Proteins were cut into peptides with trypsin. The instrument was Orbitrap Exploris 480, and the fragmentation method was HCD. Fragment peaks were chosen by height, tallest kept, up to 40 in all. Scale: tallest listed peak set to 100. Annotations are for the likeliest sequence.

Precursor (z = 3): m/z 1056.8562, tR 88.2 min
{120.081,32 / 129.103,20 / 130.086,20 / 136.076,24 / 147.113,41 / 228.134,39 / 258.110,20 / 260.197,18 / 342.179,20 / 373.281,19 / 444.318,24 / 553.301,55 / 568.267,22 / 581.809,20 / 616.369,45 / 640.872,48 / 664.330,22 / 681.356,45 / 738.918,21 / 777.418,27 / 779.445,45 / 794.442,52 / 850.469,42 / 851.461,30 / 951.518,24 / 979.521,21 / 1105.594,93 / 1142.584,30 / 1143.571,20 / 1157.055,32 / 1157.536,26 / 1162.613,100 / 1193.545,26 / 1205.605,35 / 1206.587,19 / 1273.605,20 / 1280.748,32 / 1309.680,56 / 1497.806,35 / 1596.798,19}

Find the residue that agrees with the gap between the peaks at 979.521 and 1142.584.
With a residue mass of 163.063, tyrosine (Y) matches the gap of 163.063.

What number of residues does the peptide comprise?
Peptide length = 30 residues.

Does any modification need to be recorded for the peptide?
Yes, the peptide carries deamidation on N26.

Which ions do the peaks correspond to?
y1 +K (147.113), y2 +I (260.197), y3 +L (373.281), y4 +A (444.318), y6 +GN[Deamidated] (616.369), y8 +AY (850.469), y9 +T (951.518), y11 +PG (1105.594), y11++ (553.301), y12 +G (1162.613), y12++ (581.809), y13 +F (1309.680), y16 +GTE (1596.798), b2 +IN (228.134), b3 +N (342.179), b5 +PE (568.267), b6 +L (681.356), b7 +L (794.442), b8 +G (851.461), b9 +Q (979.521), b10 +Y (1142.584), y1-H2O (129.103), y1-NH3 (130.086), b6-NH3 (664.330), b7-NH3 (777.418), F immonium (120.081), Y immonium (136.076)

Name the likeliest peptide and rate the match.
INNPELLGQYMIDAGTEFGPGTAYGN[Deamidated]ALIK [98%]